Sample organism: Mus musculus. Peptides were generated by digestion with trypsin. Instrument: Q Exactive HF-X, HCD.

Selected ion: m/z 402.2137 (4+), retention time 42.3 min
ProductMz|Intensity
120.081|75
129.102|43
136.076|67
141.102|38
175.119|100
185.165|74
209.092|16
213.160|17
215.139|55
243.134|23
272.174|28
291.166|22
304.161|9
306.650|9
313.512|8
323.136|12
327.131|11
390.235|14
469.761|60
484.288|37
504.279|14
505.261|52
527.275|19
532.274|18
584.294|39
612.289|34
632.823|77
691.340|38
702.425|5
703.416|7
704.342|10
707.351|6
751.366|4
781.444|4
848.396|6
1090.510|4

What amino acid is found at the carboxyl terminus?
Arginine, R.

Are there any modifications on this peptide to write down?
Negative.

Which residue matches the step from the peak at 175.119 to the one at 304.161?
Gap of 129.042 observed, consistent with residue mass 129.043 for glutamate (E).

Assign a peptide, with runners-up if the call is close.
VIEPNDLRHDIER
Assignment confidence: confident
Alternatives: none found

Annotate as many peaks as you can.
y1 175.119, a2 185.165, b2 213.160, internal IE-CO 215.139, internal IE 243.134, y2 304.161, y7^3 313.512, internal PND 327.131, y7^2 469.761, y8^2 527.275, y4 532.274, y9^2 584.294, y10^2 632.823, b12-H2O^2 707.351

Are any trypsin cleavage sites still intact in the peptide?
1 skipped, after R8.

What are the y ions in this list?
y1, y2, y4, y7, y8, y9 and y10.